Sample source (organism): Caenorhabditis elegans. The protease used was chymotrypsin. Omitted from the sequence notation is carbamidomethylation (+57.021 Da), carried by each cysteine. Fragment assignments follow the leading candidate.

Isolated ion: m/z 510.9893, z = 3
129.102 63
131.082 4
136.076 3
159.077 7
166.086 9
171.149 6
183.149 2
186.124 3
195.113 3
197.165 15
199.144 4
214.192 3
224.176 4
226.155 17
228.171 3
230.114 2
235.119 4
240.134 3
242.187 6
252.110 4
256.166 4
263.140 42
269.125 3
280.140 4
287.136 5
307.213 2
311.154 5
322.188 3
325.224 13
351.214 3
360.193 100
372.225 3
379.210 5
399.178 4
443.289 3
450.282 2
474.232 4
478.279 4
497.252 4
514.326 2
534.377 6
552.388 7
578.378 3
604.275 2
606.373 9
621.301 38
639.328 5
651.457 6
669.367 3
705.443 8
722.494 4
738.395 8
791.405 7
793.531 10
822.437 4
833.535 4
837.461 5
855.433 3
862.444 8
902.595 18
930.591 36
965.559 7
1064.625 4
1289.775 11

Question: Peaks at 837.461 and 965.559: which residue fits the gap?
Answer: The peaks are 128.098 apart, matching lysine (K) with residue mass 128.095.

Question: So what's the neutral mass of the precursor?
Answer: 1529.946 Da, which is the difference m/z − 1.00728 multiplied by 3.

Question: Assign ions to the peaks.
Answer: 166.086 (y1 +F), 263.140 (y2 +P), 360.193 (y3 +P), 497.252 (y4 +H), 639.328 (y6 +AA), 738.395 (y7 +V), 837.461 (y8 +V), 965.559 (y9 +K), 1064.625 (y10 +V), 1289.775 (y12 +PK), 242.187 (b2 +KI), 224.176 (b2-H2O), 214.192 (a2), 280.140 (int AAH), 325.224 (int PKV), 379.210 (int VAAH), 552.388 (int PKVKV), 651.457 (int PKVKVV)

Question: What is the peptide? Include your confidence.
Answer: KIPKVKVVAAHPPF (high)

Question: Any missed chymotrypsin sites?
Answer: No.

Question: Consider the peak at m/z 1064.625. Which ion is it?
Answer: m/z 1064.625 is assigned as y10, that is, the last 10 residues (VKVVAAHPPF), charge 1+.

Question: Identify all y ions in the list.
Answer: y1, y2, y3, y4, y6, y7, y8, y9, y10 and y12.